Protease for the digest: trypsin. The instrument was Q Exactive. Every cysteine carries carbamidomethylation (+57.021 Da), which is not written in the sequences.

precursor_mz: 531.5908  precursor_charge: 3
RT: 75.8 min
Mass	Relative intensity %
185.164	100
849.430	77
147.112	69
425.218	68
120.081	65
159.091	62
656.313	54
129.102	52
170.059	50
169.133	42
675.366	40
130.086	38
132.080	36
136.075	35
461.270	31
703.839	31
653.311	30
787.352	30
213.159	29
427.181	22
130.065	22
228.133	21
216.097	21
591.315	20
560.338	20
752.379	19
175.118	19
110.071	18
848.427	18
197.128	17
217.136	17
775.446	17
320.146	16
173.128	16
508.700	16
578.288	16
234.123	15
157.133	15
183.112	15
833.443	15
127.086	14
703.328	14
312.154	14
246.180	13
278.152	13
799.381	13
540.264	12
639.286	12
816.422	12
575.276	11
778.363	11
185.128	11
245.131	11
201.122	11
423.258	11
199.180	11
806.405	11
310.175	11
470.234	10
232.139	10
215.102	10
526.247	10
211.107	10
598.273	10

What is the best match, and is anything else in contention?
WTRPDMMDVTNVK
Posterior probability: 99%

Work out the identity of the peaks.
y(1)-H2O 129.102
y(1)-NH3 130.086
y(1) 147.112
imm. W 159.091
y(2) 246.180
b(5)-NH3(2+) 320.146
y(4) 461.270
int(TRPD) 470.234
b(8)-NH3(2+) 508.700
y(5) 560.338
b(5)-NH3 639.286
y(11)(2+) 653.311
b(5) 656.313
y(6) 675.366
y(12)(2+) 703.839
b(6) 787.352
y(7) 806.405

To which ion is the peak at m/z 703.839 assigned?
The peak at m/z 703.839 comes from y(12)(2+), that is, the last 12 residues (TRPDMMDVTNVK), charge 2+.

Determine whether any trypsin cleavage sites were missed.
No missed sites.

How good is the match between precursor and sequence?
Calculated m/z 531.5902 implies an error of +1.2 ppm.